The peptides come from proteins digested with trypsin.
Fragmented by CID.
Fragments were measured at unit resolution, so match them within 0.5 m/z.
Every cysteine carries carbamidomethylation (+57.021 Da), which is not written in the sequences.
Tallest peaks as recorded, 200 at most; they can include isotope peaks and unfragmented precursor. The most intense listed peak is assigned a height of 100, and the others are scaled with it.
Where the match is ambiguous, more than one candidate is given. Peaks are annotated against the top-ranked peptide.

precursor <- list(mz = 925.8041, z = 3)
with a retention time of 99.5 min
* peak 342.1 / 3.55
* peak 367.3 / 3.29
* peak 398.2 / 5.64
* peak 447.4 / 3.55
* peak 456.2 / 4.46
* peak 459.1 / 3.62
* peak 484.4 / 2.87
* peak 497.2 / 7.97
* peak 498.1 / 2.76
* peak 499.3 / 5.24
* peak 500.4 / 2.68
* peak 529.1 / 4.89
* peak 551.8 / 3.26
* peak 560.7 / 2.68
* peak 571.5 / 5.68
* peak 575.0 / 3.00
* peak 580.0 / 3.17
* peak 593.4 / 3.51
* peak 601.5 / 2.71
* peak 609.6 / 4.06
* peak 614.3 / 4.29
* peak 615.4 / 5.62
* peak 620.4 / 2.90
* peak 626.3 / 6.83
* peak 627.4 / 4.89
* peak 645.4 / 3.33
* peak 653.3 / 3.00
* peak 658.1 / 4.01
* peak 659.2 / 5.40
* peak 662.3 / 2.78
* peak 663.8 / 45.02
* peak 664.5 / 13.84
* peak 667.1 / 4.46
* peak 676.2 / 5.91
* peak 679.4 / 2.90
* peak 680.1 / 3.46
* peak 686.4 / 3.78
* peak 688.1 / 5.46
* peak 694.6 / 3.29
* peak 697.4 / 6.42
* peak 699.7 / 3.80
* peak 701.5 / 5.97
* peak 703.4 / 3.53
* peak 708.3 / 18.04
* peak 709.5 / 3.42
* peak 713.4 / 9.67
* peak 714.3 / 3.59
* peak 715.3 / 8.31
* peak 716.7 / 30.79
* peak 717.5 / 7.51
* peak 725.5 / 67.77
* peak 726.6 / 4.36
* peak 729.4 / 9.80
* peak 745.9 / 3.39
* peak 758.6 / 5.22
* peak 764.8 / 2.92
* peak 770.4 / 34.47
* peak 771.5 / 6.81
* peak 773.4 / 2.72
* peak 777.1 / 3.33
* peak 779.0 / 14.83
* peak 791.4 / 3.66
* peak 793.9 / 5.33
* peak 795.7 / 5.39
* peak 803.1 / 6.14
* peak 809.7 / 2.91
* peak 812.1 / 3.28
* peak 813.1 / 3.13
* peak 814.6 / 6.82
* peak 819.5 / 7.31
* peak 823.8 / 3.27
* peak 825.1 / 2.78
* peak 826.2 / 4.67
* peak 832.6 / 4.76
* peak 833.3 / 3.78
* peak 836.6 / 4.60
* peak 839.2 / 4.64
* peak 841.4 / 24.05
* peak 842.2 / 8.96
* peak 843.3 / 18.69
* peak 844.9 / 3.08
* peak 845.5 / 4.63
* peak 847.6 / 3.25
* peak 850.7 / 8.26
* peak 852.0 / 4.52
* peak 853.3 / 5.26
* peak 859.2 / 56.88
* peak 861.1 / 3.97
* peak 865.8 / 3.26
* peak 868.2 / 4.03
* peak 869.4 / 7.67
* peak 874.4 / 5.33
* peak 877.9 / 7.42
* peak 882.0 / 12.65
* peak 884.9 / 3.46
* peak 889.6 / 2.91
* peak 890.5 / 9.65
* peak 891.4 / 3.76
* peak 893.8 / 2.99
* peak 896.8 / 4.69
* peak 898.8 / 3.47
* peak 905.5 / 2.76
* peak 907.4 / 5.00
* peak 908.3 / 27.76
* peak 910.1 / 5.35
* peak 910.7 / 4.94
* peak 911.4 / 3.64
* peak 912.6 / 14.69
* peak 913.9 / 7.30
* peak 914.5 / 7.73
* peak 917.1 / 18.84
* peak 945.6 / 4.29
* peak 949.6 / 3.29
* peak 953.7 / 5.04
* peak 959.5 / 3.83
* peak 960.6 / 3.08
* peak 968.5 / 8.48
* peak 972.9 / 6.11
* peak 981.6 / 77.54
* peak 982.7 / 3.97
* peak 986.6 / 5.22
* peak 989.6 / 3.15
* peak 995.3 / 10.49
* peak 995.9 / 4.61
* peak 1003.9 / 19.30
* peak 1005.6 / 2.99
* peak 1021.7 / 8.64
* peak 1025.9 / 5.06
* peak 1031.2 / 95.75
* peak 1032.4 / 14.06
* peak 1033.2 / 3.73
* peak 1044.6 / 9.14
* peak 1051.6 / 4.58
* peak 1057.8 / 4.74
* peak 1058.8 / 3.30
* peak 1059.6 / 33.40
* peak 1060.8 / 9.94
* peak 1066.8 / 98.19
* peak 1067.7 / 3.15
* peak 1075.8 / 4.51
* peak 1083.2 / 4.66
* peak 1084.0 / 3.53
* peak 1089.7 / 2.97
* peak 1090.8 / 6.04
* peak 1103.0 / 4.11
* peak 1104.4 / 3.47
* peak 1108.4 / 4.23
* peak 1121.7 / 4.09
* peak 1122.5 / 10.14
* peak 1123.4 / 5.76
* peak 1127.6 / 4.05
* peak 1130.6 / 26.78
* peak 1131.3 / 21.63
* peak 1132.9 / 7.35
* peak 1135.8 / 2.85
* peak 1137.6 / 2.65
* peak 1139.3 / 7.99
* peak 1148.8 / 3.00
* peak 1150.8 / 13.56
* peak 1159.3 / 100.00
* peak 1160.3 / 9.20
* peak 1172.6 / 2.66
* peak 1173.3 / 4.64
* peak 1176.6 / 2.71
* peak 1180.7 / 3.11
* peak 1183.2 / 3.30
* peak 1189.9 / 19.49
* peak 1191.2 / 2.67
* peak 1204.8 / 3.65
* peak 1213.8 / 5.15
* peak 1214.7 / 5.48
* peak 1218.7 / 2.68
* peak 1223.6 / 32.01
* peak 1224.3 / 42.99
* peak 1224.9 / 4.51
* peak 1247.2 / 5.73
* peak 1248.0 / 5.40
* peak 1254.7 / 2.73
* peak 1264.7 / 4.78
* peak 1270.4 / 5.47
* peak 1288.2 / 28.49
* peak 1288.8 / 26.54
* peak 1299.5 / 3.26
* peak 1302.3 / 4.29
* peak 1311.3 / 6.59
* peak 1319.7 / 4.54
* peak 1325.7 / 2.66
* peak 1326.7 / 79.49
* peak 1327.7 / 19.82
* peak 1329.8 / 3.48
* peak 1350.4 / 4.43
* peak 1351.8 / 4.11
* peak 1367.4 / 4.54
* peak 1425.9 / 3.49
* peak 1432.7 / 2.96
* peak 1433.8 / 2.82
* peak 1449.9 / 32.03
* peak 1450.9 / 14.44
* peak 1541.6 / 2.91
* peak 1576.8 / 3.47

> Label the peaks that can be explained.
499.3: y4+
663.8: y13++
713.4: y6+
714.3: y6+ isotope
725.5: b13++
770.4: y7+
771.5: y7+ isotope
841.4: y8+
859.2: b16++
890.5: b8-NH3+
891.4: b8-NH3+ isotope
912.6: y9+
968.5: b18++
1003.9: b19++
1059.6: y10+
1060.8: y10+ isotope
1172.6: y11+
1189.9: b23++
1326.7: y13+
1327.7: y13+ isotope
1449.9: b13+
1450.9: b13+ isotope

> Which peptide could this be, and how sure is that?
{"GEIVIDR(+10)NNNTNVPGIFAAGDVTDQK(+8)": "secure"}

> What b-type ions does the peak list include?
b13, b16, b18, b19 and b23.

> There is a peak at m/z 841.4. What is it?
That's y8+ at m/z 841.4, in other words the last 8 residues (AGDVTDQK), charge 1+.